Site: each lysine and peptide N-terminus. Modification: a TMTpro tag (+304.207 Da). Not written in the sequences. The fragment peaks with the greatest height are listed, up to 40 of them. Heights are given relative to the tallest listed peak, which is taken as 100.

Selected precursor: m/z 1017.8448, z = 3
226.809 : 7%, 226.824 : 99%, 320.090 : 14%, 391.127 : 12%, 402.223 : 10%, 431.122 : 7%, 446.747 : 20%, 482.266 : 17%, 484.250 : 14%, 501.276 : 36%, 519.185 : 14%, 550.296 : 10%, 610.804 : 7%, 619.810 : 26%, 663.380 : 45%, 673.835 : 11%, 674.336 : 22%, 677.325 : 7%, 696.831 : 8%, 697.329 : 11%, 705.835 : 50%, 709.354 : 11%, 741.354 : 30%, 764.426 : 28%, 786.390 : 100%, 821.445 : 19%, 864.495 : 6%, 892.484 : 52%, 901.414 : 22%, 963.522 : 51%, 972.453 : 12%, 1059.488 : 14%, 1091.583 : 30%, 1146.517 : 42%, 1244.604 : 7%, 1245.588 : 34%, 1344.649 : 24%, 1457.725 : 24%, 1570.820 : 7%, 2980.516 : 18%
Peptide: NMITGAAQM(ox)DGAILVVSSADGPMPQTR - confident
Modifications: oxidation on M9; Precursor error: -1.1 ppm; Explained intensity: 61%; Bond coverage: 17 of 26; Source protein: Elongation factor Tu (tuf, Q6MJ00); Residues: 91-117; Organism: Bdellovibrio bacteriovorus; Order not shown by the fragments: N1-M2, M9-A12, G21-M23, P24-R27
Fragment assignments: int. M(ox)DG = 320.090 | int. QM(ox)D = 391.127 | y4-17 = 484.250 | y4 = 501.276 | b2 = 550.296 | b3 = 663.380 | b4 = 764.426 | y7 = 786.390 | b5 = 821.445 | a6 = 864.495 | b6 = 892.484 | y8 = 901.414 | b7 = 963.522 | y9 = 972.453 | y10 = 1059.488 | b8 = 1091.583 | y11 = 1146.517 | y12 = 1245.588 | y13 = 1344.649 | y14 = 1457.725 | y15 = 1570.820

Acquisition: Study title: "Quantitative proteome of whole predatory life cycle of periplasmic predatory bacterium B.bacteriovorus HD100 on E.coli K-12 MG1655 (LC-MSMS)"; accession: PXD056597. Sample from Bdellovibrio bacteriovorus HD100. Sample conditions: strain: HD100 and K-12 MG1655; material: cell pellet; genotype: wild type; medium: Ca/HEPES buffer. Peptides were produced with trypsin as the protease. Note that the instrument was Orbitrap Fusion Lumos.